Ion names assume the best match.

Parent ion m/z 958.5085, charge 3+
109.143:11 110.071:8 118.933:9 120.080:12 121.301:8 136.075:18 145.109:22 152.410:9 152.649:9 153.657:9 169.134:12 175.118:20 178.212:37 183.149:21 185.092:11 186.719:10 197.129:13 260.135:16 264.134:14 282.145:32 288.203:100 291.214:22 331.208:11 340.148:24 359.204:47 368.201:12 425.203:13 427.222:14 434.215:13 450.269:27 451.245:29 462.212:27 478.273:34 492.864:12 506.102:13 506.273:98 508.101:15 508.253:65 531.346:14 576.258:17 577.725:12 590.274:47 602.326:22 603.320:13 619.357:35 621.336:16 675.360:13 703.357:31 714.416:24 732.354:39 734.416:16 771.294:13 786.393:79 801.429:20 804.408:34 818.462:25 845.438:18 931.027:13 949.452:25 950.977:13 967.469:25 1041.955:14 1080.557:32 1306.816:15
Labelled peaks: 288.20: y2, 786.39: b6-H2O, 590.27: b4, 804.41: b6, 282.15: internal PPS, 1080.56: b8, 703.36: b5, 462.21: b3, 967.47: b7, 949.45: b7-H2O, 714.42: y6, 145.11: tag ion, 175.12: y1, 136.08: Y immonium, 427.22: internal PITD, 264.13: internal PPS-H2O, 675.36: a5, 434.22: a3
Proposed peptide: (+144.10)-EGMQLTYLPPSPVLAESTTPITDIR, probability 90%
PTMs: an iTRAQ 4-plex tag on the N-terminus; Elemental formula: C125[13C]3H209N30[15N]O41S; Monoisotopic mass: 2872.5014 Da; Precursor error: +0.8 ppm; Explained intensity: 38%; Backbone bonds with an ion: 9 of 24; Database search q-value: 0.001; Precursor neutral mass: 2872.504 Da; Order not fixed by the main ion series: E1-M3, P9-T19, P20-D23

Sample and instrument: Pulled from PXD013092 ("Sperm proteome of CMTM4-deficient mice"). Organism of origin: Mus musculus. The sample: material: sperm; itraq mix: Cmtm4 knockout and wild type. Proteins were cut into peptides with trypsin. Recorded on Q Exactive.